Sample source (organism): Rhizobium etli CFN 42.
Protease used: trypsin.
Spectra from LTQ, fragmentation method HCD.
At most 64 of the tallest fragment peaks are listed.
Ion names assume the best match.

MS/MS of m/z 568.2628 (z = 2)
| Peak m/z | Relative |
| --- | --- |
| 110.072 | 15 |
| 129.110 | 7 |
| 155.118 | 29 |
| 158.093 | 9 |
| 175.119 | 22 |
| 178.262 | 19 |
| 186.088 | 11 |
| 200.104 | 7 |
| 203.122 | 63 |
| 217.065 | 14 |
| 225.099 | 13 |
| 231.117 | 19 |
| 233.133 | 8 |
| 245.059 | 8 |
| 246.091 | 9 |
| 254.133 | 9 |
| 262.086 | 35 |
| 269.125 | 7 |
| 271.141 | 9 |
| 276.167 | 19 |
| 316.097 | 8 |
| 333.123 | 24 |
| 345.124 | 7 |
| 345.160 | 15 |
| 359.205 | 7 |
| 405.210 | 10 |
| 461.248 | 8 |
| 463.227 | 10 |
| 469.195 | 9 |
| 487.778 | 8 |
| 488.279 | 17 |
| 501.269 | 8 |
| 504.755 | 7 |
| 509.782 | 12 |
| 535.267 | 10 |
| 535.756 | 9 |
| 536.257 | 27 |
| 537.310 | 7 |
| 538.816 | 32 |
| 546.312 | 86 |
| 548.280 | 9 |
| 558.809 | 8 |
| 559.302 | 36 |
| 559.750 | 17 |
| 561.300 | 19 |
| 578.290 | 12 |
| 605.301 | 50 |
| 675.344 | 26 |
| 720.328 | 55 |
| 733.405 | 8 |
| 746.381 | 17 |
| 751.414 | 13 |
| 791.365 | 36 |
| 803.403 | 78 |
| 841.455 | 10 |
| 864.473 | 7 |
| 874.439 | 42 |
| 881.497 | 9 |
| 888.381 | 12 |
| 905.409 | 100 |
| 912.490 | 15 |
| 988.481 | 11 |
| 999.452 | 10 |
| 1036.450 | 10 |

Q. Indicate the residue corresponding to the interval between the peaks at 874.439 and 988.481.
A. The match is asparagine (N): gap 114.042, residue mass 114.043.

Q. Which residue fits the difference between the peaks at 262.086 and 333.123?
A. Observed 71.037, residue mass 71.037, matched to alanine (A).

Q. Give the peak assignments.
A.
175.119  y1
276.167  y2
405.210  y3
561.300  y5
675.344  y6
746.381  y7
803.403  y8
874.439  y9
988.481  y10
262.086  b2
333.123  b3
158.093  y1-NH3
245.059  b2-NH3
269.125  b3-CH4SO
316.097  b3-NH3
559.750  prec-NH3(2+)
200.104  AGA internal
271.141  NGV internal

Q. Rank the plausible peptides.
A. M(+15.99)NAGANGVETR - firm

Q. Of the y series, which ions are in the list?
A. y1, y2, y3, y5, y6, y7, y8, y9 and y10.

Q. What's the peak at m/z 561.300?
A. m/z: 561.300 | Ion: y5 | Description: the last 5 residues (GVETR), charge 1+

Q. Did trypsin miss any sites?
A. No missed cleavages.

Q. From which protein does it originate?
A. UDP-N-acetylenolpyruvoylglucosamine reductase (murB, Q2K6C3), residues 145 to 155.